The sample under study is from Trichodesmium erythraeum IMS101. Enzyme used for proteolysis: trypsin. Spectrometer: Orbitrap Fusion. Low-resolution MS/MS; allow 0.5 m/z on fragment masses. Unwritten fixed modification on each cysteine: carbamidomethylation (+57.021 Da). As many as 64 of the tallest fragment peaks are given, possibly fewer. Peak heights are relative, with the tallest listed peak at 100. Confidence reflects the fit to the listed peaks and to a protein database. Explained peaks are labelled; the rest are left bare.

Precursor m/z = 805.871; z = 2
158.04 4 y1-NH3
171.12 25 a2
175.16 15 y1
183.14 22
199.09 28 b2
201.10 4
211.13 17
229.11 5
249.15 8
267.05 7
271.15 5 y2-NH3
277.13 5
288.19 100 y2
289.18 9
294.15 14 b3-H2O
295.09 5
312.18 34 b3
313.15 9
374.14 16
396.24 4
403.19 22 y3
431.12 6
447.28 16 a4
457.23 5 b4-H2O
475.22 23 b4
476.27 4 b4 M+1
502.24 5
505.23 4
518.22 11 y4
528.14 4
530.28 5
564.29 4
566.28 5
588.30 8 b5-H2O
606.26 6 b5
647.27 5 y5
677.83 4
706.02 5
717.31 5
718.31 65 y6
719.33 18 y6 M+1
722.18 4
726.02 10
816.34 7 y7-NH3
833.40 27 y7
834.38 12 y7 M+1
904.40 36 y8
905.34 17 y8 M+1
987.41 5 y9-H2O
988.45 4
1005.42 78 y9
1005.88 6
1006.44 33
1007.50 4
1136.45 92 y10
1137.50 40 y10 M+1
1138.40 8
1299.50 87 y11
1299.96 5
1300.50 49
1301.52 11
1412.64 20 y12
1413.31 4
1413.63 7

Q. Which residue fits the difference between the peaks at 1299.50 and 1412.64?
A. Gap: 113.14 | Match: leucine or isoleucine (L/I) | Residue mass: 113.08

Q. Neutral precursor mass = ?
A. 1609.727 Da, where the mass equals 2 times (m/z − 1.00728).

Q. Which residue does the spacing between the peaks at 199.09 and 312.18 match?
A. Gap: 113.09 | Match: leucine or isoleucine (L/I) | Residue mass: 113.08

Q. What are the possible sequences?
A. TPIYMTADAEDDLR
ID confidence: confident

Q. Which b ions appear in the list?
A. b2, b3, b4 and b5.

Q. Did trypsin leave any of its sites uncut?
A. There are none.